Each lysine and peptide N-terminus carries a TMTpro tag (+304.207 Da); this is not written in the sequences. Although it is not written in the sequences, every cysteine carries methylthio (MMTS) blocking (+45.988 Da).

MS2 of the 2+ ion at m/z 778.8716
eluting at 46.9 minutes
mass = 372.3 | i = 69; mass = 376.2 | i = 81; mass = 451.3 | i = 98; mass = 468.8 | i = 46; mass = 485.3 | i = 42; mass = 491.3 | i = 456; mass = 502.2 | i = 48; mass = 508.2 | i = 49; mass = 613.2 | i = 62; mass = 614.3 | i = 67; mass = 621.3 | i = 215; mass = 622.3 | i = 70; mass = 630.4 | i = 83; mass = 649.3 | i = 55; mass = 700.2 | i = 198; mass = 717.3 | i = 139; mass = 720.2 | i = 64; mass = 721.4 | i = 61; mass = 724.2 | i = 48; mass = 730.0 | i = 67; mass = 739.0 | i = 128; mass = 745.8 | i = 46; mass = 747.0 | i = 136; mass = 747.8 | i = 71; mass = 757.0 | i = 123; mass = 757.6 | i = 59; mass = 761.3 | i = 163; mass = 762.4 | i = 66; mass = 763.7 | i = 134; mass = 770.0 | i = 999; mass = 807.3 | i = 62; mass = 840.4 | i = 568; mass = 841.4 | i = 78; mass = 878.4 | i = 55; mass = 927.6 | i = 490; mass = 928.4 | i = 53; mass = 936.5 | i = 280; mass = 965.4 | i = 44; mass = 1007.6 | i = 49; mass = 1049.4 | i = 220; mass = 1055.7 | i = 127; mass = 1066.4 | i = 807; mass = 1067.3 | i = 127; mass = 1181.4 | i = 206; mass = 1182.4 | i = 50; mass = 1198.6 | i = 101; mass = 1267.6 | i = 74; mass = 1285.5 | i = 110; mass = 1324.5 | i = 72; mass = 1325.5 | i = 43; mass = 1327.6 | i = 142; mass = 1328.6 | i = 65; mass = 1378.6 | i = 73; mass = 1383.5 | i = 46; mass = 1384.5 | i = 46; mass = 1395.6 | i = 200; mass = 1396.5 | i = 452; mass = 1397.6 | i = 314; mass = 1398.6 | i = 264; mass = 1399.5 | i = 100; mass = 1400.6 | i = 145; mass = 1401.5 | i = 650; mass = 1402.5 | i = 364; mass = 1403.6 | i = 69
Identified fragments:
| m/z | ion |
|---|---|
| 508.2 | y4 |
| 621.3 | y5 |
| 878.4 | y7 |
| 965.4 | y8 |
| 1066.4 | y9 |
| 1181.4 | y10 |
| 376.2 | b1 |
| 491.3 | b2 |
| 807.3 | b5 |
| 936.5 | b6 |
| 1198.6 | b8 |
| 1285.5 | b9 |
| 1267.6 | b9-H2O |
| 1049.4 | b7 or y9-NH3 |
| 770.0 | precursor-H2O++ |
| 622.3 | y5 isotope |
| 1067.3 | y9 isotope |
| 1182.4 | y10 isotope |
Suggested sequence: ADTSQEICSPR (prob. 99%)
Calculated monoisotopic mass: 1555.7295 Da; Mass error: -0.6 ppm; Explained intensity: 38%; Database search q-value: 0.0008; Stretches of unproven order: P10-R11

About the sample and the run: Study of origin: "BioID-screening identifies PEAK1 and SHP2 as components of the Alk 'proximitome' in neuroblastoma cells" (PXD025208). The analysed material came from Homo sapiens. Peptides were generated by digestion with trypsin. Recorded with CID fragmentation (instrument: Orbitrap Fusion Lumos). Low-resolution MS/MS; allow 0.5 m/z on fragment masses.